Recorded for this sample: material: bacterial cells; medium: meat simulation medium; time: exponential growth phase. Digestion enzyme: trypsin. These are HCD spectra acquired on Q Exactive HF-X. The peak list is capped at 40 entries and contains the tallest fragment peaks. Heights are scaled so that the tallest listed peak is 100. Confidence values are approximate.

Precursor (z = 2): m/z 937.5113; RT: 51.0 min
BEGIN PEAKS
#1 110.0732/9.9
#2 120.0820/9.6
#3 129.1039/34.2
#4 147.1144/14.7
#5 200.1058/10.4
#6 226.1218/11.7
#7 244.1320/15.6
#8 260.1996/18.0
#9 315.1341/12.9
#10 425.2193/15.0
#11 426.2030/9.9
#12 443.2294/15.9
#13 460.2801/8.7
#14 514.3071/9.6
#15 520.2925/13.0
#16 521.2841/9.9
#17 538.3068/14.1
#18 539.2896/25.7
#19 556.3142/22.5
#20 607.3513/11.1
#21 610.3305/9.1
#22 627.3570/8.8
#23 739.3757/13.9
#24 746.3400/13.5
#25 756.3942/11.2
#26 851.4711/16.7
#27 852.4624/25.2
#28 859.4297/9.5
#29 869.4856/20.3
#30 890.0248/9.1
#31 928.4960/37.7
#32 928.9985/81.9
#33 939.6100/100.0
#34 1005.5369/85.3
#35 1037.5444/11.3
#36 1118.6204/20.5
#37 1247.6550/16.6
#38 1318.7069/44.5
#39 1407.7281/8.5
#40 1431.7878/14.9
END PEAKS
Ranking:
1) QADKIAEIPTAEFAEIK (0.99)
Mods: none | Elemental formula: C84H136N20O28 | Calculated monoisotopic mass: 1872.9833 Da
Ion assignments:
- 120.0820: immonium F
- 129.1039: y1-H2O
- 147.1144: y1
- 200.1058: b2
- 244.1320: int(DK)
- 260.1996: y2
- 315.1341: b3
- 425.2193: b4-H2O
- 426.2030: b4-NH3
- 443.2294: b4
- 460.2801: y4
- 538.3068: b5-H2O
- 539.2896: b5-NH3
- 556.3142: b5
- 607.3513: y5
- 610.3305: b6-NH3
- 627.3570: b6
- 739.3757: b7-NH3
- 756.3942: b7
- 851.4711: b8-H2O
- 852.4624: b8-NH3
- 869.4856: b8
- 928.4960: p-H2O(2+)
- 928.9985: p-NH3(2+)
- 1005.5369: y9
- 1118.6204: y10
- 1247.6550: y11
- 1318.7069: y12
- 1431.7878: y13